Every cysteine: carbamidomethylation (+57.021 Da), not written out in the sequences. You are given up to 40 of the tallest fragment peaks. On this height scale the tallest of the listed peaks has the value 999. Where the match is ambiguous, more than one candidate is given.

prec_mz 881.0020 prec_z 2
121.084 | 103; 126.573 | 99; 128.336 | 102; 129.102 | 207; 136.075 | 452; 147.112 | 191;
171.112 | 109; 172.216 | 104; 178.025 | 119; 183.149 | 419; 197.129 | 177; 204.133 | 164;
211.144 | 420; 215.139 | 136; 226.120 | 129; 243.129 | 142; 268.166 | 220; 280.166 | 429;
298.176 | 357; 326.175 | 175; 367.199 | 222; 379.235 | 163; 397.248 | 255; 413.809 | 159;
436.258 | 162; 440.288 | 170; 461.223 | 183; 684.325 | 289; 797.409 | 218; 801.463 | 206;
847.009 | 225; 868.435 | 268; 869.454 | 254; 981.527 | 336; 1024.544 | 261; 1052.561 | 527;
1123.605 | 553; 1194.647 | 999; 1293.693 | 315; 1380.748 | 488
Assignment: GIPLSVAAAIAISETYGK
Est. probability: 90%
Other possibilities: none
Precursor error: +9.9 ppm; Intensity explained: 71%; Cleavages seen: 14 of 17; Protein: Orotate phosphoribosyltransferase (pyrE, B0MGQ7); Order taken from the database: G1-I2, S13-T15
Ion assignments:
1194.647 y12+
1123.605 y11+
1052.561 y10+
1380.748 y14+
136.075 imm(Y)
280.166 int. PLS-H2O
211.144 int. IP
183.149 int. IP-CO
298.176 int. PLS
981.527 y9+
1293.693 y13+
684.325 y6+
868.435 y8+
397.248 int. PLSV
367.199 y3+
268.166 b3+
797.409 y7+
129.102 y1-H2O+
147.112 y1+
204.133 y2+
171.112 b2+

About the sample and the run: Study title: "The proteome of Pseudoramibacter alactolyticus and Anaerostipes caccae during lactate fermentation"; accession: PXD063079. The study covers Anaerostipes caccae and Pseudoramibacter alactolyticus. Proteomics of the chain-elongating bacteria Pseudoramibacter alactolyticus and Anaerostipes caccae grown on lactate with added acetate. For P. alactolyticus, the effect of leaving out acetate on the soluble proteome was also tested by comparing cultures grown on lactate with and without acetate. Sample details: material: cells; time: mid-exponential phase. enzyme=trypsin. Which instrument and fragmentation? Q Exactive and HCD.